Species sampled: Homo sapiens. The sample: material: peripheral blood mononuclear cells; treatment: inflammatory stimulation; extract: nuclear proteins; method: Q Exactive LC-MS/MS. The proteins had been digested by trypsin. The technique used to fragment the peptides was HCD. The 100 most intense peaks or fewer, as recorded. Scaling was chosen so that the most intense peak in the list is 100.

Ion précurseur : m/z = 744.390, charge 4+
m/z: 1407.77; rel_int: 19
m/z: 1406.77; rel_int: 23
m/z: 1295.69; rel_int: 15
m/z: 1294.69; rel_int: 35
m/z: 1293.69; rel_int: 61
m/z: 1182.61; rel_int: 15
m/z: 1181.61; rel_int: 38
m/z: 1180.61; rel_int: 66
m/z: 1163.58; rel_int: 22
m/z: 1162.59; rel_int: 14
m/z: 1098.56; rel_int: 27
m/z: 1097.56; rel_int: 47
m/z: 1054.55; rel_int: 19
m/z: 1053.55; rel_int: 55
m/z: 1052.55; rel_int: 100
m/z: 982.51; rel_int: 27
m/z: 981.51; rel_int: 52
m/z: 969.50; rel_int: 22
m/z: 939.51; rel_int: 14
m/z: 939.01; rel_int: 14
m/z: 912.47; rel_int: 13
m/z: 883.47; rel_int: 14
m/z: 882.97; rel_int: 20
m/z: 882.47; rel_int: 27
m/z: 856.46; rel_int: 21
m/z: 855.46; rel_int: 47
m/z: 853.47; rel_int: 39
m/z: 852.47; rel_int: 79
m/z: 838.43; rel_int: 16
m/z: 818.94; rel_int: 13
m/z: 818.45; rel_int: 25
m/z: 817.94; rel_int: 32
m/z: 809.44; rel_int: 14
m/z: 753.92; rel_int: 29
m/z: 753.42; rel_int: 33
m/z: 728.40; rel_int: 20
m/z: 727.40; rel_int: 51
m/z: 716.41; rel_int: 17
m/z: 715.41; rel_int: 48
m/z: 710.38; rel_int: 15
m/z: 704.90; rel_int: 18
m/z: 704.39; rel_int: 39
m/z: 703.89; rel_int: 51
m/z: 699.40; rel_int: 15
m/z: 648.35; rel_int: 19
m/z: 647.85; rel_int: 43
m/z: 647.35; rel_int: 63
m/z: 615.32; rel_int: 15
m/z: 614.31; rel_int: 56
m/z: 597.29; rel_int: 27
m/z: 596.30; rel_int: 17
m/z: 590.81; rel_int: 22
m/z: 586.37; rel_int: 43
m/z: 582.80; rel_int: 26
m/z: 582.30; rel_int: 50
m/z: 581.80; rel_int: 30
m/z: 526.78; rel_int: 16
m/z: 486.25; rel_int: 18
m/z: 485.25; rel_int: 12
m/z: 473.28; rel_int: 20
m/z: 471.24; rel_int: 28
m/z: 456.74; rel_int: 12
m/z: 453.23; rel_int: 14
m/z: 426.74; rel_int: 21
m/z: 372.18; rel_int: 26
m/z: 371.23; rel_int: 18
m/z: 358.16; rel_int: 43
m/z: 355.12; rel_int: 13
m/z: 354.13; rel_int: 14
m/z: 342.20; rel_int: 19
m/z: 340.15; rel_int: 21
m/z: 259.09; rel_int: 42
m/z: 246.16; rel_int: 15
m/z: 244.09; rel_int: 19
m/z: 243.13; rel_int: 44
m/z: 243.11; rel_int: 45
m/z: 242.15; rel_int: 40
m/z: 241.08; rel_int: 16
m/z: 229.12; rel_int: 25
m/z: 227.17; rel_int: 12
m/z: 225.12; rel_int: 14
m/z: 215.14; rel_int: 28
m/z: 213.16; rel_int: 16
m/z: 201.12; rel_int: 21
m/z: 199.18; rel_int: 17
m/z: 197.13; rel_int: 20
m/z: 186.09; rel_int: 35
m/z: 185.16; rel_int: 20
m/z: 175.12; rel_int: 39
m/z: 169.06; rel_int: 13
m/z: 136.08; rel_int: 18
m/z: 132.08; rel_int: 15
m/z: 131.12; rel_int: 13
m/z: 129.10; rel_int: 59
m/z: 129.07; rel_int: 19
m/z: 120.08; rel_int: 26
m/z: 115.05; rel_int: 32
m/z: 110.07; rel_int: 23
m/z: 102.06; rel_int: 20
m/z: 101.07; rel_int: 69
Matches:
1. KLEDQLQGGQLEEVILQAEHELNLAR selected as M+1 (confidence 85%)
2. none of these (confidence 15%)
Mods: none; Explained intensity: 91%; Backbone bonds with an ion: 22 of 25; Precursor neutral mass: 2973.531 Da (M+1 peak); Order not shown by the fragments: K1-E3, N23-L24
Fragment annotation: 101.07 [imm. Q] | 102.06 [imm. E] | 110.07 [imm. H] | 115.05 [internal GG] | 175.12 [y1] | 185.16 [internal VI-CO] | 186.09 [internal QG] | 199.18 [internal IL-CO] | 201.12 [internal EV-CO] | 213.16 [internal VI] | 215.14 [internal LE-CO] | 225.12 [internal LE-H2O] | 227.17 [internal IL] | 229.12 [internal EV] | 241.08 [internal EE-H2O] | 242.15 [internal QL] | 243.11 [internal QGG] | 243.13 [internal LE] | 244.09 [internal DQ] | 246.16 [y2] | 259.09 [internal EE] | 340.15 [internal LED-H2O] | 342.20 [internal EVI] | 358.16 [internal LED] | 371.23 [b3] | 372.18 [internal LEE] | 426.74 [y7(2+)] | 456.74 [b8(2+)] | 471.24 [internal LEEV] | 473.28 [y4] | 485.25 [b9(2+)] | 486.25 [b4] | 526.78 [y9(2+)] | 581.80 [y10-H2O(2+)] | 582.30 [y10-NH3(2+)] | 582.80 [y10-NH3(2+) isotope] | 586.37 [y5] | 590.81 [y10(2+)] | 596.30 [b5-H2O] | 597.29 [b5-NH3] | 614.31 [b5] | 615.32 [b5 isotope] | 647.35 [y11(2+)] | 647.85 [y11(2+) isotope] | 648.35 [y11(2+) 2nd isotope] | 699.40 [a6] | 703.89 [y12(2+)] | 704.39 [y12(2+) isotope] | 704.90 [y12(2+) 2nd isotope] | 715.41 [y6] | 716.41 [y6 isotope] | 727.40 [b6] | 728.40 [b6 isotope] | 753.42 [y13(2+)] | 753.92 [y13(2+) isotope] | 817.94 [y14(2+)] | 818.45 [y14(2+) isotope] | 818.94 [y14(2+) 2nd isotope] | 838.43 [b7-NH3] | 852.47 [y7] | 853.47 [y7 isotope] | 855.46 [b7] | 856.46 [b7 isotope] | 882.47 [y15(2+)] | 882.97 [y15(2+) isotope] | 883.47 [y15(2+) 2nd isotope] | 912.47 [b8] | 939.01 [y16(2+)] | 939.51 [y16(2+) isotope] | 969.50 [b9] | 981.51 [y8] | 982.51 [y8 isotope] | 1052.55 [y9] | 1053.55 [y9 isotope] | 1054.55 [y9 2nd isotope] | 1097.56 [b10] | 1098.56 [b10 isotope] | 1162.59 [y10-H2O] | 1163.58 [y10-NH3] | 1180.61 [y10] | 1181.61 [y10 isotope] | 1182.61 [y10 2nd isotope] | 1293.69 [y11] | 1294.69 [y11 isotope] | 1295.69 [y11 2nd isotope] | 1406.77 [y12] | 1407.77 [y12 isotope]